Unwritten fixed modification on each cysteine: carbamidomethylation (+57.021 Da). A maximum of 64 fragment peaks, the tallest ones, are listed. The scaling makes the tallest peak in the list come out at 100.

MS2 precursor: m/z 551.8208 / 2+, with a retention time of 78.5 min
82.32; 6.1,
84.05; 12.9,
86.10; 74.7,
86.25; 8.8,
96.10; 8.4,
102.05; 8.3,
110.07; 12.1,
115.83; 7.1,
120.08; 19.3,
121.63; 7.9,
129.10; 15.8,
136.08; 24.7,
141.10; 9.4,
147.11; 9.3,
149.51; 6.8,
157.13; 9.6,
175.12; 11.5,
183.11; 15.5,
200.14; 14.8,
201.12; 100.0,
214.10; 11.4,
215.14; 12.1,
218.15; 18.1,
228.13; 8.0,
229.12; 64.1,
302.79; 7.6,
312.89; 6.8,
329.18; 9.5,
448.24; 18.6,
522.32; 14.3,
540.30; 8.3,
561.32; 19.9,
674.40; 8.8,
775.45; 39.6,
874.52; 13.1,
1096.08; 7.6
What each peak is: 147.11 = y1 +K | 218.15 = y2 +A | 448.24 = y4 +TE | 561.32 = y5 +L | 674.40 = y6 +I | 775.45 = y7 +T | 874.52 = y8 +V | 229.12 = b2 +DL | 129.10 = y1-H2O | 200.14 = y2-H2O | 329.18 = y3-H2O | 201.12 = a2 | 215.14 = TI internal | 84.05 = imm(E-H2O) | 86.10 = imm(L/I) | 102.05 = imm(E)
Candidate: DLVTILTEAK [secure]
Modified residues: none
Calculated mass: 1101.6281 Da
Matched intensity: 68%
Bonds covered: 7 of 9
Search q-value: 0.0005
Protein: RNA helicase (ASPBRDRAFT_117368, A0A1L9UXX7)
Position in protein: 490-499
Stretches of unproven order: D1-L2, T7-E8

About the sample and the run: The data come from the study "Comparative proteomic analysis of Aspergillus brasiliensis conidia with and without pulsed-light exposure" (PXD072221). The sample originates from Aspergillus brasiliensis CBS 101740. The sample: strain: CBS 101740; material: conidia; treatment: untreated control; dose: 0 J/cm2. Enzyme used for proteolysis: trypsin. Note that the instrument was Q Exactive HF.